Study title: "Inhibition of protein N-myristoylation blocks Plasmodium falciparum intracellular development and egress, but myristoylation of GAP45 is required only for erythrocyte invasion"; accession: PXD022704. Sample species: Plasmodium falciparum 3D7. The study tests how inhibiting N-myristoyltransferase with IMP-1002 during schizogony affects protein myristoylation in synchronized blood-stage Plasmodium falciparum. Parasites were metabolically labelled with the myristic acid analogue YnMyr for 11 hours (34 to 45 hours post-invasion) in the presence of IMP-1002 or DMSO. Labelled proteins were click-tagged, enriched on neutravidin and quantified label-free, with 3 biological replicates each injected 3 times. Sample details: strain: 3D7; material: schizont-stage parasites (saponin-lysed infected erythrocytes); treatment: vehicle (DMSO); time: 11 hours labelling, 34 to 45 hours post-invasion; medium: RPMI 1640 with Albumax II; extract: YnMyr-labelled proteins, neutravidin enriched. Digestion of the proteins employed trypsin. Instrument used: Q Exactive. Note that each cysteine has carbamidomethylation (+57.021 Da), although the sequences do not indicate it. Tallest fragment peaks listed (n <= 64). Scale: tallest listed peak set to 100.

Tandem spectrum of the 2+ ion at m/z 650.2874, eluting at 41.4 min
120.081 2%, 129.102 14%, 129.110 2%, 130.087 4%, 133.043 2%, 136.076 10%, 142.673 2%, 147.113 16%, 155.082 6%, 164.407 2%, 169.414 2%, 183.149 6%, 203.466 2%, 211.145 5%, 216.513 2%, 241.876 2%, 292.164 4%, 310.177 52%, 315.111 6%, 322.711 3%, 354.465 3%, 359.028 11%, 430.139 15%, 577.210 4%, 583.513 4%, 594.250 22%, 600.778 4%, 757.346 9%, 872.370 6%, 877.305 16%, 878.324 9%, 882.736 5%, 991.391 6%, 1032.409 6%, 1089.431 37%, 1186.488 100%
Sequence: IPGCDFNADYK 99%
Modifications: only the fixed ones; Calculated mass: 1298.5601 Da; Explained intensity: 76%; Bonds covered: 7 of 10; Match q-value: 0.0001; Taxon: Plasmodium falciparum; Precursor neutral mass: 1298.560 Da; Stretches of unproven order: F6-D9
Fragment ions: y1 at 147.11, y2 at 310.18, y6 at 757.35, y7 at 872.37, y8 at 1032.41, y9 at 1089.43, y10 at 1186.49, b2 at 211.15, y1-H2O at 129.10, y1-NH3 at 130.09, y2-H2O at 292.16, a2 at 183.15, internal PG at 155.08, internal PGC at 315.11, internal PGCD at 430.14, internal PGCDF at 577.21, imm(F) at 120.08, imm(C(cam)) at 133.04, imm(Y) at 136.08